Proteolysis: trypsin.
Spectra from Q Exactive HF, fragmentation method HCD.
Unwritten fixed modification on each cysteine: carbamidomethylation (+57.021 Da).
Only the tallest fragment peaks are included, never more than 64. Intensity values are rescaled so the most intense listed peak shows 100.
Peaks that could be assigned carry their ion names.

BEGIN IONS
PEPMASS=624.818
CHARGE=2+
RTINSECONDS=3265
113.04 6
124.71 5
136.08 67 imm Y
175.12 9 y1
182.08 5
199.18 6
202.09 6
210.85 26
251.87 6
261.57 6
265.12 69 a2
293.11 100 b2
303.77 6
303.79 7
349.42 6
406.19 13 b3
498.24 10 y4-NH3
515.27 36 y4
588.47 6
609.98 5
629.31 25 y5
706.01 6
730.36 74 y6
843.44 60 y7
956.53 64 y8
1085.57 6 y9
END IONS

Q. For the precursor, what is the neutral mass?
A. It is 1247.621 Da, since (m/z − 1.00728) × 2 gives that value.

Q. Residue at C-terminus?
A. The residue is arginine (R).

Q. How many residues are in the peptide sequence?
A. Peptide length = 10 residues.

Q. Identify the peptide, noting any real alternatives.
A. YEILTNPGWR, 0.99

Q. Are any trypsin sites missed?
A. The peptide contains none.

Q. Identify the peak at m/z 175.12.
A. At m/z 175.12 the ion is y1, which denotes the last residue (R), charge 1+.